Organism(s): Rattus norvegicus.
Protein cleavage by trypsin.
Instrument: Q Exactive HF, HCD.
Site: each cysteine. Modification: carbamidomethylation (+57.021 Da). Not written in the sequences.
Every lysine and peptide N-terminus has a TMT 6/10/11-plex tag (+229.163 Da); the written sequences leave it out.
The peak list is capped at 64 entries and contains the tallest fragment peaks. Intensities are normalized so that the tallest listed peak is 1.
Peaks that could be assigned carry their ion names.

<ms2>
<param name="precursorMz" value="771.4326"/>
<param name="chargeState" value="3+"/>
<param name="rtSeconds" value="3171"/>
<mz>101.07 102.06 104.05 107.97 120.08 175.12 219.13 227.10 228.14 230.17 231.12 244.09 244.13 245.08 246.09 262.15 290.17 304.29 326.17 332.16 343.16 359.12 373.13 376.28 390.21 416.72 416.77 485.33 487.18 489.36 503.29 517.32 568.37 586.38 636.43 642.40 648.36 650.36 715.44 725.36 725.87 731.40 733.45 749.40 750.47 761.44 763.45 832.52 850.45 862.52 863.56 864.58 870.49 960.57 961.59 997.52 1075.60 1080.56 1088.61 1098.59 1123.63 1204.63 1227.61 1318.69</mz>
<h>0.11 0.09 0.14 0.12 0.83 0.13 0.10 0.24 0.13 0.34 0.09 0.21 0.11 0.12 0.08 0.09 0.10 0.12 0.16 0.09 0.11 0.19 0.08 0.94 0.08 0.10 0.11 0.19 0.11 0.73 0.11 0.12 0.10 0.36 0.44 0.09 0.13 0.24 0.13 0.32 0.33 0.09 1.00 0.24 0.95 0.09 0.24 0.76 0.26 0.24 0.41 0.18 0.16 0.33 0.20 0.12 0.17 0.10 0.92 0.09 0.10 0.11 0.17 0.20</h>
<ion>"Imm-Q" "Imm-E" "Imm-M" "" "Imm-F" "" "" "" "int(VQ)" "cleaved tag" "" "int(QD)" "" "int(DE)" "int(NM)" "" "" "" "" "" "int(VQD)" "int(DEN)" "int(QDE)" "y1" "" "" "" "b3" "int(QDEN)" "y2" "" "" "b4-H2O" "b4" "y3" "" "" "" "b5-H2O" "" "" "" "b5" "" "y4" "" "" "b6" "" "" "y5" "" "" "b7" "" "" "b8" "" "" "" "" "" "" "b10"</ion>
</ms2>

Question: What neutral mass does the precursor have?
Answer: Take the m/z, subtract 1.00728, multiply what remains by 3, and you get 2311.276 Da.

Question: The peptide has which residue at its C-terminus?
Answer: The residue is lysine (K).

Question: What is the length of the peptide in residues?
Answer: Peptide length = 16 residues.

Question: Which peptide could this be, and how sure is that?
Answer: AALTFVQDENMINFIK
Confidence: confident
Likely co-fragmented peptide: SISMTTFTEPEVLFLQSR, 3+, precursor 772.41. Ions: y1 at 175.12, y2 at 262.15, y3 at 390.21, y4 at 503.29, b3 at 517.32, b4 at 648.36, y5 at 650.36, b5 at 749.40, y6 at 763.45, y7 at 862.52, b7 at 997.52, y9 at 1088.61, b9 at 1227.61